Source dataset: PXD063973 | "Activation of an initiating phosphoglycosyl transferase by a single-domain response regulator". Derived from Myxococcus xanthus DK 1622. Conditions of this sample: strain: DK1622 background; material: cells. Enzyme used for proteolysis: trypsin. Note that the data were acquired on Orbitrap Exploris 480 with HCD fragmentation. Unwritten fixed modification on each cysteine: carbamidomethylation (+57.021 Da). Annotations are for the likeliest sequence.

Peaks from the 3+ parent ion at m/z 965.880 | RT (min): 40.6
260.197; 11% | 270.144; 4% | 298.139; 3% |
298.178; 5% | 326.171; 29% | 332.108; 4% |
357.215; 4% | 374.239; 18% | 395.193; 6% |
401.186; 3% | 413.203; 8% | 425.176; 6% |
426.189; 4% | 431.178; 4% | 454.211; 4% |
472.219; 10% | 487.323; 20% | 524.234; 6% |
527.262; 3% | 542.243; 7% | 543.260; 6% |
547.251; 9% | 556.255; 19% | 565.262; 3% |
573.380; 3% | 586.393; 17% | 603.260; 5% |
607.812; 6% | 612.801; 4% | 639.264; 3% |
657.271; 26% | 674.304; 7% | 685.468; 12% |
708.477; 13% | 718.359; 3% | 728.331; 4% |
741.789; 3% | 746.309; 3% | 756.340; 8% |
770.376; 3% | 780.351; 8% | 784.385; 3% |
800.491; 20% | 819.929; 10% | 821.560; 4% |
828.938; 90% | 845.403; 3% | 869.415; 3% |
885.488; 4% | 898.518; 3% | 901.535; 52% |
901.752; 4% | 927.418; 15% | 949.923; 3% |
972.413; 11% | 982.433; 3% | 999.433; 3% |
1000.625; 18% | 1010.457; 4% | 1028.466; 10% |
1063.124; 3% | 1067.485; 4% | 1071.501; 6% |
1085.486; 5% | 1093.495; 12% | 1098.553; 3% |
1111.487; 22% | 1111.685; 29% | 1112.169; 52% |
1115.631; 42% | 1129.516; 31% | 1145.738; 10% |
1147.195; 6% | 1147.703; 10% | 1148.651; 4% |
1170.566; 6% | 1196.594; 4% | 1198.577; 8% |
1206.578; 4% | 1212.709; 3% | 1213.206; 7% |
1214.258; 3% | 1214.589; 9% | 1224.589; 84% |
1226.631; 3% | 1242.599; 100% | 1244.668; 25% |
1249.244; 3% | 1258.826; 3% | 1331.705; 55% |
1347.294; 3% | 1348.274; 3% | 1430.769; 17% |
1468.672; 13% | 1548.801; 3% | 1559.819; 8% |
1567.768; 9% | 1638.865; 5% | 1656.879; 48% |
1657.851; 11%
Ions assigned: 708.477 y6, 821.560 y7, 1145.738 y10, 573.380 y10 2+, 1258.826 y11, 1063.124 y19 2+, 1111.685 y20 2+, 1147.195 y21 2+, 1212.709 y22 2+, 1347.294 y25 2+, 898.518 y25 3+, 401.186 b4, 472.219 b5, 603.260 b6, 674.304 b7, 454.211 b5-H2O, 1147.703 y21 2+ isotope, 1213.206 y22 2+ isotope
Peptide call: AMPTAMAPPGLINKEDIPQVLPILPLR (confidence 65%)